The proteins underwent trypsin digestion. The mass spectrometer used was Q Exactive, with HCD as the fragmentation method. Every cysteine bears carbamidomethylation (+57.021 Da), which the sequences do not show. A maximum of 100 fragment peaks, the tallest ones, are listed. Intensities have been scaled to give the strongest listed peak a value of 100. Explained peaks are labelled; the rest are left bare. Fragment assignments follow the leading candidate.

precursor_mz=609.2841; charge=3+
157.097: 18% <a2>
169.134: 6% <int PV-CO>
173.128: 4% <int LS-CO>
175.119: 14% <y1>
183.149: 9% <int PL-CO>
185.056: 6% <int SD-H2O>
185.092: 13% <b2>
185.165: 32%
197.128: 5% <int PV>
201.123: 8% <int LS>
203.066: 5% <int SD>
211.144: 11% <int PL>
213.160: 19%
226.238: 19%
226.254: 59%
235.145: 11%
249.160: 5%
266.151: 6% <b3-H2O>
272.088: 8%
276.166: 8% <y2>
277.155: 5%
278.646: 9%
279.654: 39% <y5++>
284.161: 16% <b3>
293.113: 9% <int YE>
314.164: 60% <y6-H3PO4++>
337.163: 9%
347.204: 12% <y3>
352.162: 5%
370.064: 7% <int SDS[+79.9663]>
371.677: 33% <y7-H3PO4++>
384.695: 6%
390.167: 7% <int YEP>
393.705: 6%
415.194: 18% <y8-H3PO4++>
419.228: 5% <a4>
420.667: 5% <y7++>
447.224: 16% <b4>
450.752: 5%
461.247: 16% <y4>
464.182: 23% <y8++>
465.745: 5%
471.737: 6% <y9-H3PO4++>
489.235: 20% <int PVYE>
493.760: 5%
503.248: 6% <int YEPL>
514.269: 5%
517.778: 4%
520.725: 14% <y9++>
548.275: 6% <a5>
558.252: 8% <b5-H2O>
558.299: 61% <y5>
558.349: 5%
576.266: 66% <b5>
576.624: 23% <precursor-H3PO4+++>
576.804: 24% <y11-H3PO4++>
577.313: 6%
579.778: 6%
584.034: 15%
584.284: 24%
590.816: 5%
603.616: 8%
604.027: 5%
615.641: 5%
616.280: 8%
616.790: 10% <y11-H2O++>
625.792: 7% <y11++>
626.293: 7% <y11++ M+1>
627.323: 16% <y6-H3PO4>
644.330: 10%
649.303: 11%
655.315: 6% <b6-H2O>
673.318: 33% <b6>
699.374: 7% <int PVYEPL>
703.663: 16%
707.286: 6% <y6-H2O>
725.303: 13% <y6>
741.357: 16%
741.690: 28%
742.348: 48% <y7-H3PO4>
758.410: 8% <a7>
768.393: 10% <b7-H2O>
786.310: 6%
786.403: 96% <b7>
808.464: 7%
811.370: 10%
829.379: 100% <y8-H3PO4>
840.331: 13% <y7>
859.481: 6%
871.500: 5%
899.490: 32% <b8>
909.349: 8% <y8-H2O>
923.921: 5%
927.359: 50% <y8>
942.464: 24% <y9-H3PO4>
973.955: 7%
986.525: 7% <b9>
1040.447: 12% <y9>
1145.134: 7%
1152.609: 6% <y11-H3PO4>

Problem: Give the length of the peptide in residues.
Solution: 16 residues long.

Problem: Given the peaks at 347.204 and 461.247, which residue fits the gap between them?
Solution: It works out to 114.043, which fits asparagine (N) (residue mass 114.043).

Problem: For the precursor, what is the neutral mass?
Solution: First m/z − 1.00728, then × 3: 1824.830 Da.

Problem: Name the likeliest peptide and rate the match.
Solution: SPVYEPLLSDS[+79.9663]PNATR
Match probability: 99%

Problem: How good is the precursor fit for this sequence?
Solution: The computed m/z is 609.2838; the error is therefore +0.5 ppm.

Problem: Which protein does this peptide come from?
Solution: Phospholipid-transporting ATPase 2 (ALA2, P98205), residues 1061 to 1076; number of other genes with the same peptide: 2.

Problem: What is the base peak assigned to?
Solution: The peak at m/z 829.379 belongs to y8-H3PO4, i.e. the last 8 residues (SDSPNATR), charge 1+ after loss of phosphoric acid.

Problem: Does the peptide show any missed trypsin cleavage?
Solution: No site was missed.